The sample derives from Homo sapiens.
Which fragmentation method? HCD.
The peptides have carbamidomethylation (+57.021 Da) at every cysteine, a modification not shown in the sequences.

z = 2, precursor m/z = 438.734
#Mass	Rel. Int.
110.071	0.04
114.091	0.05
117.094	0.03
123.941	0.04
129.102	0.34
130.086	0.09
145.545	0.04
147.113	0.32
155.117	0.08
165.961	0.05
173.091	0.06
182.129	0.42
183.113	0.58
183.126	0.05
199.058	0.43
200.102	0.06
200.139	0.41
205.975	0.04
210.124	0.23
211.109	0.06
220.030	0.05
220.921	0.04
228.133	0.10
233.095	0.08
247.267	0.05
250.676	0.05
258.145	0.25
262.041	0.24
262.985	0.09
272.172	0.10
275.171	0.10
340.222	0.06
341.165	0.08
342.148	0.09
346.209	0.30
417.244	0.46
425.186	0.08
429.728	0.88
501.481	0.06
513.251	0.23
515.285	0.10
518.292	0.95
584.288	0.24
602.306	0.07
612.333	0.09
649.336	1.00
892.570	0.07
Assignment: QVMTAAQK
How sure: 0.99
Modifications: none
Elemental formula: C36H65N11O12S
Calculated monoisotopic mass: 875.4535 Da
Share of listed intensity explained: 69%
Bonds covered: 6 of 7
Organism: Homo sapiens
Stretches of unproven order: Q1-V2
Explained peaks:
129.102 → y1-18
130.086 → y1-17
147.113 → y1
173.091 → internal TA
200.102 → internal AQ
200.139 → a2
210.124 → b2-18
211.109 → b2-17
228.133 → b2
233.095 → internal MT
258.145 → y2-17
275.171 → y2
341.165 → b3-18
342.148 → b3-17
346.209 → y3
417.244 → y4
429.728 → precursor-18^2
513.251 → b5-18
518.292 → y5
584.288 → b6-18
602.306 → b6
649.336 → y6